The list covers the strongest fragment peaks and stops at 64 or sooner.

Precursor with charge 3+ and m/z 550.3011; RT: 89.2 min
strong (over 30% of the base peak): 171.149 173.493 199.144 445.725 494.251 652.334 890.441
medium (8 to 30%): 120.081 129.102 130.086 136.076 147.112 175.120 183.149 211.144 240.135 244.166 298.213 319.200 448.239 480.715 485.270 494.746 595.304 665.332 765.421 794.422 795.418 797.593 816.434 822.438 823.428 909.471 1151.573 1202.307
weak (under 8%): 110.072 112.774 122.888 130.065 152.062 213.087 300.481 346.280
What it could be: {"VVVVTGANSGIGFETAK": "99%"}
Modifications: none
Elemental formula: C73H121N19O24
Mass error: -1.0 ppm
Explained intensity: 45%
Bond coverage: 11 of 16
Protein's organism: Homo sapiens
Fragment assignments:
120.081 → imm. F
129.102 → y1-H2O
130.086 → y1-NH3
147.112 → y1
171.149 → a2
199.144 → b2
298.213 → b3
319.200 → y3
448.239 → y4
595.304 → y5
652.334 → y6
765.421 → y7
822.438 → y8
909.471 → y9
1151.573 → y12

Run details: Biological source: Homo sapiens. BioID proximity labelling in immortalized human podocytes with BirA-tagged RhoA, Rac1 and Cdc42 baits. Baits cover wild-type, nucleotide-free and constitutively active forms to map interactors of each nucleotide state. Protein digestion was performed with trypsin. Measurements were performed with Orbitrap Fusion as the instrument.